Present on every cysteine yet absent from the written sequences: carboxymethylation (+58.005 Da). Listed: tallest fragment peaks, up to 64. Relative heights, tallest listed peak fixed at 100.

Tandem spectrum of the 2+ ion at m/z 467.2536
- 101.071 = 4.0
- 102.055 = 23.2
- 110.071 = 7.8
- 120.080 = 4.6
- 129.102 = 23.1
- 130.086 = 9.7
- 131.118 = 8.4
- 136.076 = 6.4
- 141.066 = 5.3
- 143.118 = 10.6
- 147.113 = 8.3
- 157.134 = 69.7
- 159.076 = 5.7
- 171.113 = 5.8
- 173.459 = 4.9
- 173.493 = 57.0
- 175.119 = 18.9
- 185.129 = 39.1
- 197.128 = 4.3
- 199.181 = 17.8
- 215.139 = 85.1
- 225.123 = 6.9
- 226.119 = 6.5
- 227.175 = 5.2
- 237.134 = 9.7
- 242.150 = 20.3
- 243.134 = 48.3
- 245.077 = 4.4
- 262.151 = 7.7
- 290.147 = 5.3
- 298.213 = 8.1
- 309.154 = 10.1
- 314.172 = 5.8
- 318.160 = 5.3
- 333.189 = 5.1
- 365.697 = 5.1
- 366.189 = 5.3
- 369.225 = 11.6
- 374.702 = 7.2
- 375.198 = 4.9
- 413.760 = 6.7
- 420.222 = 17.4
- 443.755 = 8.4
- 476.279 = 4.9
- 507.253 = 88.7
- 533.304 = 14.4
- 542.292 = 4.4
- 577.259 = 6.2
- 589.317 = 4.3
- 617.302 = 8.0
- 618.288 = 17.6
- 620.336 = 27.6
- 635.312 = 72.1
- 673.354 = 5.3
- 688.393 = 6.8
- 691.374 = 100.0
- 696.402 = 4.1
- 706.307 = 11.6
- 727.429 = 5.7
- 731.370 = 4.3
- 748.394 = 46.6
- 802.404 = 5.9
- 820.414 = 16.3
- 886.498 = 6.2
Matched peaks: imm(E) (102.055) | y1 (175.119) | a2 (215.139) | b2-18 (225.123) | b2 (243.134) | b3 (314.172) | y4 (476.279) | y5 (533.304) | y6 (620.336) | y7 (691.374) | y8-18 (802.404) | y8 (820.414)
Best match: LEASGSLTR, almost certain
Modified residues: none | Elemental formula: C38H68N12O15 | Precursor error: -0.1 ppm | Explained intensity: 33% | Bonds covered: 6 of 8 | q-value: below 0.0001 | Precursor neutral mass: 932.493 Da | Order taken from the database: S6-T8

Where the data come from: The sample comes from Sus scrofa. Sample conditions: material: vocal fold; treatment: decellularized. Protease for the digest: trypsin. Mass spectrometer used: Orbitrap Fusion.